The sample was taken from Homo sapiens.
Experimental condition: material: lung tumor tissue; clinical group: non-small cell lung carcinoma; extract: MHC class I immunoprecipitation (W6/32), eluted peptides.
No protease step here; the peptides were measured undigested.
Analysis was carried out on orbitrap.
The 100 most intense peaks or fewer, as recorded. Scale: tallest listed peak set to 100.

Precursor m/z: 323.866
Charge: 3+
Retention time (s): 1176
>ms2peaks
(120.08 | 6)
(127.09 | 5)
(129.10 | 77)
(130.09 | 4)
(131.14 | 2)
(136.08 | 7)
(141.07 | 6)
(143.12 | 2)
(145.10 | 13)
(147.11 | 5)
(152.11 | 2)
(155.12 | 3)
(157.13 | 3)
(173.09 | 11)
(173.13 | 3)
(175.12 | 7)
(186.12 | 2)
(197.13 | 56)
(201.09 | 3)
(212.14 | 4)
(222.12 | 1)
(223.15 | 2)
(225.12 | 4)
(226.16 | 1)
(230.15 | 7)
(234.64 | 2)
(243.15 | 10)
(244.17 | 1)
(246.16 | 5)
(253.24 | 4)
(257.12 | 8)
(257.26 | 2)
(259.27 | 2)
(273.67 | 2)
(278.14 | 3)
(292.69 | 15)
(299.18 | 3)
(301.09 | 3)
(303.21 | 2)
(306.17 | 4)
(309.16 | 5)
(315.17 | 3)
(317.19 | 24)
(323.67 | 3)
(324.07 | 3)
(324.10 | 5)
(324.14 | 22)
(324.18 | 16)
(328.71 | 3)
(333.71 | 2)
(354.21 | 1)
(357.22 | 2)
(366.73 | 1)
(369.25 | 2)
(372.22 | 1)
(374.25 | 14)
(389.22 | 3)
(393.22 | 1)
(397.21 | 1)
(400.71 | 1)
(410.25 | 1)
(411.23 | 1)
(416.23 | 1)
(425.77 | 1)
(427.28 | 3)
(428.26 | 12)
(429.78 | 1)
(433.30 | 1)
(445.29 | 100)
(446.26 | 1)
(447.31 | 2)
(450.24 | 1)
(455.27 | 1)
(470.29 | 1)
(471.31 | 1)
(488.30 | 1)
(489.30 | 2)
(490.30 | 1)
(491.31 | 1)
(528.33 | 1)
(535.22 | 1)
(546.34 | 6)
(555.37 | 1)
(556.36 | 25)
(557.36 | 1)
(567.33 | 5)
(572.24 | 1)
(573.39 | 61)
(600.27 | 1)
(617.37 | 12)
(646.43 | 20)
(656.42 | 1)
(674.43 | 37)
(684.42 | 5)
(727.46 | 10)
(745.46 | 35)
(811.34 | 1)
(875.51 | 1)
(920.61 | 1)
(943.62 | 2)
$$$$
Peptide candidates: {"[-17.0265]-QLATKAARK": "very strong, 99%"}
Theoretical neutral mass: 968.5767 Da
Bonds covered: 8 of 8
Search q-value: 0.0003
Observed mass: 968.576 Da
Order not fixed by the main ion series: none
Annotation:
y_4: 445.29
y_1-H2O: 129.10
y_5: 573.39
a_2: 197.13
y_6: 674.43
y_7: 745.46
y_5-NH3: 556.36
y_3: 374.25
internal AT-CO: 145.10
y_4-NH3: 428.26
internal AT: 173.09
y_7-H2O: 727.46
internal TK: 230.15
y_1: 147.11
b_2: 225.12
internal TK-H2O: 212.14
y_1-NH3: 130.09
internal AAR: 299.18
y_4-H2O: 427.28
y_6-H2O 2+: 328.71
y_2: 303.21
y_4 2+: 223.15
y_3-NH3: 357.22
y_6-H2O: 656.42
y_8 2+: 429.78
b_4: 397.21
y_5-NH3 isotope: 557.36